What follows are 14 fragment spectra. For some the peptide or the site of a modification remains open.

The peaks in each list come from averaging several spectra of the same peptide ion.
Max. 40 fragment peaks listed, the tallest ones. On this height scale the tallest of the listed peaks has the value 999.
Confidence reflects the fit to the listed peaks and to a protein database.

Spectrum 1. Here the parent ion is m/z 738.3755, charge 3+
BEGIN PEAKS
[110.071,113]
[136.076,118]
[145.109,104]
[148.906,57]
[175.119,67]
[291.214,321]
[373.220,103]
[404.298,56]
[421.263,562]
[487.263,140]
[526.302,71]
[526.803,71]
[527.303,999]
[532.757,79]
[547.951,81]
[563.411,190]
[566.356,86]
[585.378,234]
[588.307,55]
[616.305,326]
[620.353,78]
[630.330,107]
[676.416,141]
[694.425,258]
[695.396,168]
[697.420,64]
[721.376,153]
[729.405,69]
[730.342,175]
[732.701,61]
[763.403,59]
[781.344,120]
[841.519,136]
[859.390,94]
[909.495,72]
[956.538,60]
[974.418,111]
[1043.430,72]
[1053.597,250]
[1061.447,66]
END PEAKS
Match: (+144.10)-LDNENEDSVPDFMK(+144.10)K(+144.10)
Reliability: 99%
Modified residues: an iTRAQ 4-plex tag on the N-terminus, an iTRAQ 4-plex tag on K14 and an iTRAQ 4-plex tag on K15
Annotation: 145.109 intact tag; 291.214 y1; 373.220 b2; 421.263 y4^2+; 487.263 b3; 527.303 y6^2+; 563.411 y2; 588.307 a4; 616.305 b4; 620.353 y8^2+; 730.342 b5; 732.701 precursor-NH3^3+; 841.519 y4; 859.390 b6; 956.538 y5; 974.418 b7; 1043.430 b8-H2O; 1053.597 y6; 1061.447 b8

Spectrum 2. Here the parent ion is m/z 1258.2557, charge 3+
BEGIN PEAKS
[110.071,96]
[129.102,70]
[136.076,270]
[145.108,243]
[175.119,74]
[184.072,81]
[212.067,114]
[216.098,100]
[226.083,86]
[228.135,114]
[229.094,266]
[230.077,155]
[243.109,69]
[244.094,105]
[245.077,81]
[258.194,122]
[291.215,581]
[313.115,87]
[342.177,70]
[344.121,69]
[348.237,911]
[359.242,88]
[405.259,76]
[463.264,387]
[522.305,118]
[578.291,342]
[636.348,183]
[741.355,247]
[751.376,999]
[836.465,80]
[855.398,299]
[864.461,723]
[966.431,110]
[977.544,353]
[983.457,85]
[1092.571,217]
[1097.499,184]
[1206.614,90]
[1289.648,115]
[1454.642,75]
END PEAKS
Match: (+144.10)-ITYNDLIDNTITNNNDNNINNQNQNYDDGK(+144.10)
Reliability: 99%
Modified residues: an iTRAQ 4-plex tag on the N-terminus and an iTRAQ 4-plex tag on K30
Annotation: 136.076 Y immonium; 145.108 intact tag; 216.098 internal-NT; 228.135 internal-NI; 229.094 internal-NN; 230.077 internal-ND; 243.109 internal-NQ; 258.194 b1; 291.215 y1; 342.177 internal-NNI; 344.121 internal-NND; 348.237 y2; 359.242 b2; 463.264 y3; 522.305 b3; 578.291 y4; 636.348 b4; 741.355 y5; 751.376 b5; 836.465 a6; 855.398 y6; 864.461 b6; 966.431 y7-NH3; 977.544 b7; 983.457 y7; 1092.571 b8; 1097.499 y8; 1206.614 b9; 1289.648 b10-H2O

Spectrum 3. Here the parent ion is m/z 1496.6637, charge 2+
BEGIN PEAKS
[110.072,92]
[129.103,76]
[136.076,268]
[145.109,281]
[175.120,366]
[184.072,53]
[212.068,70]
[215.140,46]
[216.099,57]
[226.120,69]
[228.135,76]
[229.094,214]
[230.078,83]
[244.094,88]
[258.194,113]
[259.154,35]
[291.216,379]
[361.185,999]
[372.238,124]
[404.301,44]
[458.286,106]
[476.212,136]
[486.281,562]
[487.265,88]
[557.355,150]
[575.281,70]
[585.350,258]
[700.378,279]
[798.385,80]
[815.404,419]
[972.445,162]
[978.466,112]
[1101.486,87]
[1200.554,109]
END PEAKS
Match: (+144.10)-LNNVDDYQNDDENVVESFYVDGER
Reliability: 99%
Modified residues: an iTRAQ 4-plex tag on the N-terminus
Annotation: 136.076 Y immonium; 145.109 intact tag; 175.120 y1; 216.099 internal-EN-CO; 229.094 internal-NN; 230.078 internal-ND; 244.094 internal-EN; 258.194 b1; 361.185 y3; 372.238 b2; 458.286 a3; 476.212 y4; 486.281 b3; 557.355 a4; 575.281 y5; 585.350 b4; 700.378 b5; 798.385 b6-NH3; 815.404 b6; 972.445 y8; 978.466 b7; 1101.486 y9; 1200.554 y10

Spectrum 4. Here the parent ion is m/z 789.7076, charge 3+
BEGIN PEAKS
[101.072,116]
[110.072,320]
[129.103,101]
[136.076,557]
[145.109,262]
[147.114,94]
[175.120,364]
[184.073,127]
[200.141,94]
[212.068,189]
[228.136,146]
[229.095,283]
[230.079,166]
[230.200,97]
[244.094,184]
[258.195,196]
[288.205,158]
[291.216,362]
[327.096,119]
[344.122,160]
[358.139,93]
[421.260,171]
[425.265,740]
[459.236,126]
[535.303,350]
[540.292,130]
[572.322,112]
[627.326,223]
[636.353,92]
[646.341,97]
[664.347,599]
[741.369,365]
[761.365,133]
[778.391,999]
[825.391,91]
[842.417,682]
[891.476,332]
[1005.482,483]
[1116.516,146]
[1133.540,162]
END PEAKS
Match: (+144.10)-IYNENINNDQYTNSDHIR
Reliability: 99%
Modified residues: an iTRAQ 4-plex tag on the N-terminus
Annotation: 101.072 Q immonium; 110.072 H immonium; 136.076 Y immonium; 145.109 intact tag; 175.120 y1; 200.141 internal-NI-CO; 228.136 internal-NI; 229.095 internal-NN; 230.079 internal-ND; 230.200 a1; 244.094 internal-NE; 258.195 b1; 288.205 y2; 344.122 internal-NND; 358.139 internal-NEN; 421.260 b2; 425.265 y3; 535.303 b3; 540.292 y4; 627.326 y5; 636.353 a4; 646.341 b4-H2O; 664.347 b4; 741.369 y6; 761.365 b5-NH3; 778.391 b5; 825.391 y7-NH3; 842.417 y7; 891.476 b6; 1116.516 y9-NH3; 1133.540 y9

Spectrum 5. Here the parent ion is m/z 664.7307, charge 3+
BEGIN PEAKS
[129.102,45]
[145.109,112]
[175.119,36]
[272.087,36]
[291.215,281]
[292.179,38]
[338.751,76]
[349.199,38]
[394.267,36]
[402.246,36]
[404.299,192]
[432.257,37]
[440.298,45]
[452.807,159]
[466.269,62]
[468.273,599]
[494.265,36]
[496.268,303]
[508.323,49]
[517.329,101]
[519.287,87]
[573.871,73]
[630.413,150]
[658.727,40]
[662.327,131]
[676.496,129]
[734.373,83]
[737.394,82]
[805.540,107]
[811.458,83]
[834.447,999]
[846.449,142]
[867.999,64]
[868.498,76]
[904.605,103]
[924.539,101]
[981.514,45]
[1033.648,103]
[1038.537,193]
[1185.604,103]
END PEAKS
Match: (+144.10)-LLSC(+57.02)DLIEVEK(+144.10)LK(+144.10)
Reliability: 99%
Modified residues: an iTRAQ 4-plex tag on the N-terminus, carbamidomethylation on C4, an iTRAQ 4-plex tag on K11 and an iTRAQ 4-plex tag on K13
Annotation: 145.109 intact tag; 291.215 y1; 338.751 y3^2+; 394.267 y4-H2O^2+; 404.299 y2; 440.298 b3-H2O; 452.807 y5^2+; 508.323 y6-H2O^2+; 517.329 y6^2+; 573.871 y7^2+; 630.413 y8^2+; 658.727 precursor-H2O^3+; 676.496 y3; 805.540 y4; 811.458 y11^2+; 846.449 b6; 867.999 y12^2+; 868.498 y12^2+ iso1; 904.605 y5; 1033.648 y6

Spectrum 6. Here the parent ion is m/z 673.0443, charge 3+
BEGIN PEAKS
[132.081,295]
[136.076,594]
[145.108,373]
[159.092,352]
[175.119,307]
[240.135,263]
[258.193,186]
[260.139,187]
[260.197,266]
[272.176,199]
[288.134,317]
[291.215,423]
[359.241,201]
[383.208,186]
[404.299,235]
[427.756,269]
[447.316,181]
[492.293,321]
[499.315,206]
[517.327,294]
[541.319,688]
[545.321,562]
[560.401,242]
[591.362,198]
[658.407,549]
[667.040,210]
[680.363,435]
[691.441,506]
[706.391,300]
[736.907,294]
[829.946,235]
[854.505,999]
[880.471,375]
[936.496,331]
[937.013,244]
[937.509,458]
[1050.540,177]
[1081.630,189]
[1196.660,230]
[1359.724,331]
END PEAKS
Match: (+144.10)-LTWIYDNIYMIK(+144.10)R
Reliability: 99%
Modified residues: an iTRAQ 4-plex tag on the N-terminus and an iTRAQ 4-plex tag on K12
Annotation: 136.076 Y immonium; 145.108 intact tag; 159.092 W immonium; 175.119 y1; 258.193 b1; 260.139 internal-TW-CO; 288.134 internal-TW; 359.241 b2; 427.756 y5^2+; 447.316 y2; 517.327 a3; 541.319 y7^2+; 545.321 b3; 560.401 y3; 658.407 b4; 667.040 precursor-H2O^3+; 680.363 y9^2+; 691.441 y4; 736.907 y10^2+; 829.946 y11^2+; 854.505 y5; 880.471 y12^2+; 936.496 b6; 1050.540 b7; 1081.630 y7; 1196.660 y8; 1359.724 y9

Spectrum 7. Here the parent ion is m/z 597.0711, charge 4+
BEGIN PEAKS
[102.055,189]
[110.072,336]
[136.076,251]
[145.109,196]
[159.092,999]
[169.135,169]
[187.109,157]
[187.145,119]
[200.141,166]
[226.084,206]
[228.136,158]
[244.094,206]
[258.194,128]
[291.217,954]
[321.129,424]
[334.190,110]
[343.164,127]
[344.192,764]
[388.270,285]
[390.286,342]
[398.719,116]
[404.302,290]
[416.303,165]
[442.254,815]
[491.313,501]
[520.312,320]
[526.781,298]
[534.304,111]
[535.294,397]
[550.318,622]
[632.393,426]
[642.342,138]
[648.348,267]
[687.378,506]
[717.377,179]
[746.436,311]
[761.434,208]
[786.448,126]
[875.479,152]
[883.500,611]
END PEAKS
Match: (+144.10)-INFLNENIDVWPVHC(+57.02)VK(+144.10)
Reliability: 99%
Modified residues: an iTRAQ 4-plex tag on the N-terminus, carbamidomethylation on C15 and an iTRAQ 4-plex tag on K17
Annotation: 102.055 E immonium; 110.072 H immonium; 145.109 intact tag; 159.092 W immonium; 200.141 internal-LN-CO; 226.084 internal-NE-H2O; 228.136 internal-LN; 244.094 internal-NE; 258.194 b1; 291.217 y1; 334.190 internal-PVH; 343.164 internal-NID; 344.192 y4^2+; 390.286 y2; 442.254 y6^2+; 491.313 a3; 526.781 y7-NH3^2+; 535.294 y7^2+; 550.318 y3; 632.393 b4; 642.342 y9^2+; 687.378 y4; 746.436 b5; 786.448 y5; 875.479 b6; 883.500 y6

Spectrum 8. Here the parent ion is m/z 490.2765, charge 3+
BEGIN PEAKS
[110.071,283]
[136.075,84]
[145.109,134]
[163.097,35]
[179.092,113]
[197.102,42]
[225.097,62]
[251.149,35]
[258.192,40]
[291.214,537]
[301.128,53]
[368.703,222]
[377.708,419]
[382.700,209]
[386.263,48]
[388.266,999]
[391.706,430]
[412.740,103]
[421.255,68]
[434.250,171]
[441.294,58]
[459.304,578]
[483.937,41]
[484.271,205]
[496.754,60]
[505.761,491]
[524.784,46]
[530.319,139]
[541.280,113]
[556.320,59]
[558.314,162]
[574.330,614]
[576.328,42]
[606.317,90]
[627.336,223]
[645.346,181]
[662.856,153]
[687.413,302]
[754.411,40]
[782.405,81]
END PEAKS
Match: (+144.10)-IYHSHIDAPK(+144.10)
Reliability: 99%
Modified residues: an iTRAQ 4-plex tag on the N-terminus and an iTRAQ 4-plex tag on K10
Annotation: 110.071 H immonium; 136.075 Y immonium; 145.109 intact tag; 197.102 internal-HS-CO; 225.097 internal-HS; 251.149 internal-HI; 258.192 b1; 291.214 y1; 301.128 internal-YH; 382.700 b5-H2O^2+; 388.266 y2; 391.706 b5^2+; 412.740 y6^2+; 421.255 b2; 441.294 y3-H2O; 459.304 y3; 484.271 precursor-H2O^3+; 496.754 b7-H2O^2+; 505.761 b7^2+; 524.784 y8^2+; 530.319 a3; 541.280 b8^2+; 556.320 y4-H2O; 558.314 b3; 574.330 y4; 606.317 y9^2+; 627.336 b4-H2O; 645.346 b4; 687.413 y5; 754.411 a5; 782.405 b5

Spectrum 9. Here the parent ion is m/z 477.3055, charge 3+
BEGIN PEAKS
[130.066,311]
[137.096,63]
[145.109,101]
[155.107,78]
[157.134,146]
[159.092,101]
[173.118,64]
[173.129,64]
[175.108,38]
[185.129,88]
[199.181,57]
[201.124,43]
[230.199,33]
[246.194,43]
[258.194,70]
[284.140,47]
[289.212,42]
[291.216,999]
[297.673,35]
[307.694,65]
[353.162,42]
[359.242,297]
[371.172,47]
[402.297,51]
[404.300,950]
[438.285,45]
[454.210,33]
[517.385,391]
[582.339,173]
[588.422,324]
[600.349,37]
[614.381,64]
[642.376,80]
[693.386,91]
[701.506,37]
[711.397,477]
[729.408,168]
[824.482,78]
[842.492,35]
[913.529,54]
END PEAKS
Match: (+144.10)-LTPWSLALLK(+144.10)
Reliability: 99%
Modified residues: an iTRAQ 4-plex tag on the N-terminus and an iTRAQ 4-plex tag on K10
Annotation: 145.109 intact tag; 157.134 internal-LA-CO; 159.092 W immonium; 173.129 internal-SL-CO; 185.129 internal-LA; 201.124 internal-SL; 230.199 a1; 258.194 b1; 284.140 internal-PW; 291.216 y1; 353.162 internal-PWS-H2O; 359.242 b2; 371.172 internal-PWS; 404.300 y2; 438.285 b3-H2O; 517.385 y3; 588.422 y4; 614.381 a4; 642.376 b4; 701.506 y5; 711.397 b5-H2O; 729.408 b5; 824.482 b6-H2O; 842.492 b6; 913.529 b7

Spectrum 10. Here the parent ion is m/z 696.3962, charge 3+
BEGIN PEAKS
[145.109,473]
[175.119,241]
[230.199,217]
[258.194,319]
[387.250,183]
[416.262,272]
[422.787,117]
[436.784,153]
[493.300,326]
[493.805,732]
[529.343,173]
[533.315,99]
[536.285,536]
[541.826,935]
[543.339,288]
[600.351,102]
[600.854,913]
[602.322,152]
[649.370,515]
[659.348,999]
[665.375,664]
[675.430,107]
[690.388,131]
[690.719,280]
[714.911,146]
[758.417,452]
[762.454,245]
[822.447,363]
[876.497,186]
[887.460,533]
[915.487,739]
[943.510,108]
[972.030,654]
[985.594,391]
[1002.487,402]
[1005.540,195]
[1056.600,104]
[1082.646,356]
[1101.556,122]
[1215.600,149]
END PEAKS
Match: (+144.10)-LYDLLNEPPNVVK(+144.10)ER
Reliability: 99%
Modified residues: an iTRAQ 4-plex tag on the N-terminus and an iTRAQ 4-plex tag on K13
Annotation: 145.109 intact tag; 175.119 y1; 230.199 a1; 258.194 b1; 493.300 y7^2+; 533.315 y8-NH3^2+; 536.285 b3; 541.826 y8^2+; 649.370 b4; 675.430 y4; 690.388 precursor-H2O^3+; 690.719 precursor-NH3^3+; 762.454 b5; 876.497 b6; 985.594 y7; 1005.540 b7; 1082.646 y8

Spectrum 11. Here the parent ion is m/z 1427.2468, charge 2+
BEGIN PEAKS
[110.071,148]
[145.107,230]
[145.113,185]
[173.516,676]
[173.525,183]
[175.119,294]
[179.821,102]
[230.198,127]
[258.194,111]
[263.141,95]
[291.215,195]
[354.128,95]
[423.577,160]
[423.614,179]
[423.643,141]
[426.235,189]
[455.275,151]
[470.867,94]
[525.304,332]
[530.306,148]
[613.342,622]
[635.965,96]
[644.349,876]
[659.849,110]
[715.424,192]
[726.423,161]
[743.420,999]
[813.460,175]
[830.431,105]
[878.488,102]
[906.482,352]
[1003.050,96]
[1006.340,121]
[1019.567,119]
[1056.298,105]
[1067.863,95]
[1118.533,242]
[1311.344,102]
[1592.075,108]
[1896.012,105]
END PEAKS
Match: (+144.10)-INTGNVYISDASGLNYTLSLPNNIR
Reliability: 90%
Modified residues: an iTRAQ 4-plex tag on the N-terminus
Annotation: 145.107 intact tag; 175.119 y1; 230.198 a1; 258.194 b1; 263.141 internal-VY; 455.275 b3-H2O; 530.306 b4; 613.342 y5; 644.349 b5; 715.424 a6; 726.423 y6; 743.420 b6; 813.460 y7; 878.488 a7; 906.482 b7; 1019.567 b8

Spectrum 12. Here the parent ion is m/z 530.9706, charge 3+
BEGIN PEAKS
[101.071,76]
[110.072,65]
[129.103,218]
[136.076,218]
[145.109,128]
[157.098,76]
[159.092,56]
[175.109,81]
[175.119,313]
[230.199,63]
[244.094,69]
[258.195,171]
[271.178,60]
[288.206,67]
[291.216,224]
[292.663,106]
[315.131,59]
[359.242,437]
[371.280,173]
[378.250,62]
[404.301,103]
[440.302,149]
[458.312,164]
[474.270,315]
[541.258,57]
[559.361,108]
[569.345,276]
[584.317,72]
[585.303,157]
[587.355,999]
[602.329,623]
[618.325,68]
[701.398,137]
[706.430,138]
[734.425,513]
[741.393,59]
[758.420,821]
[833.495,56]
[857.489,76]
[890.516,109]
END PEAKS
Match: (+144.10)-ILSEFVGVQDALR
Reliability: 99%
Modified residues: an iTRAQ 4-plex tag on the N-terminus
Annotation: 101.071 Q immonium; 129.103 internal-VG-CO; 145.109 intact tag; 157.098 internal-VG; 175.119 y1; 230.199 a1; 244.094 internal-QD; 258.195 b1; 271.178 y2-NH3; 288.206 y2; 292.663 y5-H2O^2+; 315.131 internal-QDA; 359.242 y3; 371.280 b2; 440.302 b3-H2O; 458.312 b3; 474.270 y4; 559.361 a4; 569.345 b4-H2O; 584.317 y5-H2O; 585.303 y5-NH3; 587.355 b4; 602.329 y5; 701.398 y6; 706.430 a5; 734.425 b5; 741.393 y7-NH3; 758.420 y7; 833.495 b6; 857.489 y8; 890.516 b7

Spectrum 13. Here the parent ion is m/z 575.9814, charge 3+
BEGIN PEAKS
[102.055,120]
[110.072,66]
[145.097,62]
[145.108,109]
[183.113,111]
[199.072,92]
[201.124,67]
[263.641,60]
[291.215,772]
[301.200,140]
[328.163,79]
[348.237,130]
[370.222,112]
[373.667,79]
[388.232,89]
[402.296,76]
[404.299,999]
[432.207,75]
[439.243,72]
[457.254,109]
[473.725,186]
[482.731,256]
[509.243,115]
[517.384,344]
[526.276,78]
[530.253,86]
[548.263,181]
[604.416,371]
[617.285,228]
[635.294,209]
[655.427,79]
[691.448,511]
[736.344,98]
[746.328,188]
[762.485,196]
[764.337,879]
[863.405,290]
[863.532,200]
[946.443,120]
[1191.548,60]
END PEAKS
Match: (+144.10)-GVSC(+57.02)SEVTASSLIK(+144.10)
Reliability: 99%
Modified residues: an iTRAQ 4-plex tag on the N-terminus, carbamidomethylation on C4 and an iTRAQ 4-plex tag on K14
Annotation: 102.055 E immonium; 145.108 intact tag; 183.113 internal-VT-H2O; 201.124 internal-VT; 291.215 y1; 301.200 b2; 370.222 b3-H2O; 388.232 b3; 404.299 y2; 517.384 y3; 530.253 b4-H2O; 548.263 b4; 604.416 y4; 617.285 b5-H2O; 635.294 b5; 691.448 y5; 736.344 a6; 746.328 b6-H2O; 762.485 y6; 764.337 b6; 863.405 b7; 863.532 y7; 946.443 b8-H2O; 1191.548 b11-H2O

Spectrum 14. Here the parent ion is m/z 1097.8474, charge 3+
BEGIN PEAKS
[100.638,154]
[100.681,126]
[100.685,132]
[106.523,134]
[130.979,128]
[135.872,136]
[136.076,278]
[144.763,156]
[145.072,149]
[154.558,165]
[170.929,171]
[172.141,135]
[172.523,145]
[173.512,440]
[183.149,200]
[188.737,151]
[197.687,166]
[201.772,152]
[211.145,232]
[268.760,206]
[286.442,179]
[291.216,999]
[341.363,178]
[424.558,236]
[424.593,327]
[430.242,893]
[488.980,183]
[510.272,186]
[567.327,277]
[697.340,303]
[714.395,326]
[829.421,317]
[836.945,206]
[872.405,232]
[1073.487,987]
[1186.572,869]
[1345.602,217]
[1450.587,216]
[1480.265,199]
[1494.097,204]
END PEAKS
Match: (+144.10)-GVEPTEDSNIM(+15.99)NSINNVMDEIDFFEK(+144.10)
Reliability: 50%
Next best: (+144.10)-GVEPTEDSNIMNSINNVM(+15.99)DEIDFFEK(+144.10) [40%]
These differ only in where the modification sits.
Annotation for the leading candidate: 291.216 y1; 430.242 b3; 567.327 y3; 714.395 y4; 829.421 y5; 872.405 b7; 1073.487 b9; 1186.572 b10

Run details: The biological material was derived from Plasmodium falciparum. Fragmentation was carried out by HCD.